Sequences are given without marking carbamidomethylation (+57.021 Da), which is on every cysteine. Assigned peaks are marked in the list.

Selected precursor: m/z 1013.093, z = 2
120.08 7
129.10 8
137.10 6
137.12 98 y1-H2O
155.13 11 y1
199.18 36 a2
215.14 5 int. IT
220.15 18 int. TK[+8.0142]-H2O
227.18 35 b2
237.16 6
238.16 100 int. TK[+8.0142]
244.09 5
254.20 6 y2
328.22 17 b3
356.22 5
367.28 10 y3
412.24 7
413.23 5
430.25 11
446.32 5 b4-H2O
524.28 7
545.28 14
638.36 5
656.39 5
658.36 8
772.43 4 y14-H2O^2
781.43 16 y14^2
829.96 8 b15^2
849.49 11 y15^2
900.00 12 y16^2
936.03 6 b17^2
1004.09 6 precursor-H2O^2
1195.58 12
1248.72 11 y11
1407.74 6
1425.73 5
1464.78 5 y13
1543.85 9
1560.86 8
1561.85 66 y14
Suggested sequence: LITK[+8.0142]PSEGTTLR[+10.0083]VEDLVK[+8.0142] - very strong, 99%
Modifications: a heavy SILAC label on K4, a heavy SILAC label on R12 and a heavy SILAC label on K18 | Theoretical neutral mass: 2024.1728 Da | Matched intensity: 78% | Cleavages seen: 8 of 17 | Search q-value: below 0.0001 | From protein: Double-strand break repair protein MRE11 (MRE11, P49959) | Location: 417-434 | Species: Homo sapiens | Precursor neutral mass: 2024.171 Da | Stretches of unproven order: S6-E7, G8-D15

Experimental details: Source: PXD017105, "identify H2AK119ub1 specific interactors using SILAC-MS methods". The sample was sourced from Homo sapiens. Experimental condition: strain: HEK293T; material: nuclear extract pull-down; extract: mononucleosome pull-down, in-gel digest; bait: H2AK119ub1 mononucleosome and unmodified H2A mononucleosome mixed. Digestion protease: trypsin. Acquisition: HCD on Q Exactive.